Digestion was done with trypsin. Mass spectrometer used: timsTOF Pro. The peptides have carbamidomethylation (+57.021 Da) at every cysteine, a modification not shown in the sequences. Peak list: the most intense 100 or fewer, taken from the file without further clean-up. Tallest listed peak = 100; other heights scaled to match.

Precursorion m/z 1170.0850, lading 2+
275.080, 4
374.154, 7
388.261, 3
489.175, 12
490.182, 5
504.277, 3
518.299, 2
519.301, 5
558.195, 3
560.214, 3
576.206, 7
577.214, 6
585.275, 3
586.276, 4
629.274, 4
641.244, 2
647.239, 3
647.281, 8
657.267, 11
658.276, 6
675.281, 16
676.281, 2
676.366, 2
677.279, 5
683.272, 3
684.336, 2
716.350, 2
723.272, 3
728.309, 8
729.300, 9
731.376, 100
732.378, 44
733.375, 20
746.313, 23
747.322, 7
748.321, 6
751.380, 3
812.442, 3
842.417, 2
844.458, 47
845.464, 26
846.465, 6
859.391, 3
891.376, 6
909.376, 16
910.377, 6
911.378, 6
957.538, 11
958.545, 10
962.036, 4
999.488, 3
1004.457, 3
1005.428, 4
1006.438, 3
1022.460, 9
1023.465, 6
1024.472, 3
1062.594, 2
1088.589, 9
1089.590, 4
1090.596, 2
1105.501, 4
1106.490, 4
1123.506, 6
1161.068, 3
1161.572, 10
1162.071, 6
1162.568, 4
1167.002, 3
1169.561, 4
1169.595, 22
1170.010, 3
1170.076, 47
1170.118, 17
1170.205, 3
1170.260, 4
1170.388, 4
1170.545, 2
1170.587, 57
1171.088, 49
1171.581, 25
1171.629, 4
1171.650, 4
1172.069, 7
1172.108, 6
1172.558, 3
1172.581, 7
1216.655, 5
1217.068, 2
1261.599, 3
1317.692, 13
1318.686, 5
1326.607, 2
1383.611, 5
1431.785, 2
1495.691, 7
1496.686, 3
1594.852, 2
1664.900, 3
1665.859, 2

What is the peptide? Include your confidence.
CNVDSVAYLTQMILPDMLQK
ID confidence: secure, 99%

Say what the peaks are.
m/z 388.261: y3
m/z 519.301: y4
m/z 731.376: y6
m/z 844.458: y7
m/z 957.538: y8
m/z 1088.589: y9
m/z 1216.655: y10
m/z 1317.692: y11
m/z 1664.900: y14
m/z 275.080: b2
m/z 374.154: b3
m/z 489.175: b4
m/z 576.206: b5
m/z 675.281: b6
m/z 746.313: b7
m/z 909.376: b8
m/z 1022.460: b9
m/z 1123.506: b10
m/z 1495.691: b13
m/z 558.195: b5-H2O
m/z 657.267: b6-H2O
m/z 728.309: b7-H2O
m/z 729.300: b7-NH3
m/z 891.376: b8-H2O
m/z 1004.457: b9-H2O
m/z 1005.428: b9-NH3
m/z 1105.501: b10-H2O
m/z 1106.490: b10-NH3
m/z 647.281: a6
m/z 1161.068: precursor-H2O++
m/z 1161.572: precursor-NH3++
m/z 1170.076: precursor++
m/z 490.182: b4 13C
m/z 658.276: b6-H2O 13C
m/z 676.281: b6 13C
m/z 732.378: y6 13C
m/z 733.375: y6 13C2
m/z 747.322: b7 13C
m/z 748.321: b7 13C2
m/z 845.464: y7 13C
m/z 846.465: y7 13C2
m/z 910.377: b8 13C
m/z 911.378: b8 13C2
m/z 958.545: y8 13C
m/z 1006.438: b9-NH3 13C
m/z 1023.465: b9 13C
m/z 1024.472: b9 13C2
m/z 1089.590: y9 13C
m/z 1090.596: y9 13C2
m/z 1162.071: precursor-NH3++ 13C
m/z 1162.568: precursor-NH3++ 13C2
m/z 1318.686: y11 13C
m/z 1496.686: b13 13C

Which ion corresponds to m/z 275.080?
The signal at m/z 275.080 is annotated b2: the first 2 residues (CN), charge 1+.